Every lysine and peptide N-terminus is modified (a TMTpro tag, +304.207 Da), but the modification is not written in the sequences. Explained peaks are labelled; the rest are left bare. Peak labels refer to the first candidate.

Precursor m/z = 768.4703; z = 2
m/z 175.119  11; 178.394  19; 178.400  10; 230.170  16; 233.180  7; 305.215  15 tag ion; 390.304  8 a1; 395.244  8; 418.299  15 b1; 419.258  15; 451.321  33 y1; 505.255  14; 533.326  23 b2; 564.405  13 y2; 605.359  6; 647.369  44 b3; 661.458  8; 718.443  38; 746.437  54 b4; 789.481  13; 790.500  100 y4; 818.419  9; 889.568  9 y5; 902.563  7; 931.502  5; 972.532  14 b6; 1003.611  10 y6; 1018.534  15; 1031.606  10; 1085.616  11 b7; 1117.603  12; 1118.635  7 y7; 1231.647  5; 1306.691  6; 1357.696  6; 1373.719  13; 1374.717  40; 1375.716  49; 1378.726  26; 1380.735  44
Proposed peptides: {"LDNVPEIK": "very strong"}
PTMs: only the fixed ones
Molecular formula: C57[13C]14H120N12[15N]4O20
Monoisotopic mass: 1534.9216 Da
Precursor error: +2.9 ppm
Share of listed intensity explained: 46%
Cleavages seen: 6 of 7
Source protein: Vacuolar protein-sorting-associated protein 46 (DID2, P69771)
Organism: Saccharomyces cerevisiae
Precursor neutral mass: 1534.926 Da
Stretches of unproven order: P5-E6
Probably co-isolated: NVSLAIEMAQR (2+), giving y1 175.119, y4 505.255, b3 605.359, b4 718.443, b5 789.481, y7 818.419, b6 902.563, y8 931.502, y9 1018.534, b7 1031.606, y10 1117.603

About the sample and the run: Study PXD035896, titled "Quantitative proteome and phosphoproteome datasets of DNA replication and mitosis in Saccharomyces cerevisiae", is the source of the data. Taxonomy: Saccharomyces cerevisiae. Sample conditions: strain: W303; material: cells; genotype: wild type; medium: YEPD (yeast extract, peptone, glucose); method: TMT isobaric labelling. Protein digestion was performed with trypsin. Fragmentation technique: HCD.